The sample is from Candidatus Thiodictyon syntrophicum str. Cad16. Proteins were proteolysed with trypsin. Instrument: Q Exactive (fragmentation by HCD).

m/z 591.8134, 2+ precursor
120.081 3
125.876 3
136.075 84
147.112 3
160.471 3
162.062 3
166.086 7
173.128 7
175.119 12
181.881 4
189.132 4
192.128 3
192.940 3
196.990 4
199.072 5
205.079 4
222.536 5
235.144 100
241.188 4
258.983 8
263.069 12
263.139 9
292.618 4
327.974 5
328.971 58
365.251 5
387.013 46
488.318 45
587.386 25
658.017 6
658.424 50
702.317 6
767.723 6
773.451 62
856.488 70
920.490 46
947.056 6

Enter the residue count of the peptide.
Residue count: 10.

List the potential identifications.
YVM(ox)DAVSLIR
ID confidence: 99%

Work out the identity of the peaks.
* 136.075 = imm. Y
* 175.119 = y1
* 235.144 = a2
* 263.069 = internal M(ox)D
* 263.139 = b2
* 488.318 = y4
* 587.386 = y5
* 658.424 = y6
* 773.451 = y7
* 856.488 = y8-CH4SO
* 920.490 = y8

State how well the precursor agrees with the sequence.
Taking 591.8130 as the calculated m/z, the error equals +0.7 ppm.

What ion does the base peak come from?
For m/z 235.144, the assignment is a2: the first 2 residues (YV), charge 1+, minus CO.

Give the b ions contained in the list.
b2.

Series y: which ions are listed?
y1, y4, y5, y6, y7 and y8.